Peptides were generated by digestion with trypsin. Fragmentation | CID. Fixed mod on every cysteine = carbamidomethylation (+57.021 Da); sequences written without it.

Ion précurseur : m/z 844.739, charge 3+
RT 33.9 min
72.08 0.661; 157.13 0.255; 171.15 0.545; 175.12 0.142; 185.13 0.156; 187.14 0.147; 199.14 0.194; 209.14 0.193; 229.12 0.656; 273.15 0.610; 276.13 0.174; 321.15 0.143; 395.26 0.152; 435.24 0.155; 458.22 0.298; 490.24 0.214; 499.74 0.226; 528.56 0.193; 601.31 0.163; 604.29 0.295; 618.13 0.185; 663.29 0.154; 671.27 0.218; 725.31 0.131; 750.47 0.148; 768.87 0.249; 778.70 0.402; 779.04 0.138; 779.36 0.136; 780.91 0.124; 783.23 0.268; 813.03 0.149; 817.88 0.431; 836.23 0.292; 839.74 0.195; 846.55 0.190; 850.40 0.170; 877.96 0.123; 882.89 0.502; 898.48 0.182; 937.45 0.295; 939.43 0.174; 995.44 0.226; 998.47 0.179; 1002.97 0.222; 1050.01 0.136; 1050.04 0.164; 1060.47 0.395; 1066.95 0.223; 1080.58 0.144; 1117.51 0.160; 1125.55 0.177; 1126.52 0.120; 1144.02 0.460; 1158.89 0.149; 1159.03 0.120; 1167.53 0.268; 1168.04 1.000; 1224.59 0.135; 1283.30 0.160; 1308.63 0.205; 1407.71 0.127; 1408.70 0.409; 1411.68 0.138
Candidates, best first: unidentified
Precursor neutral mass: 2531.195 Da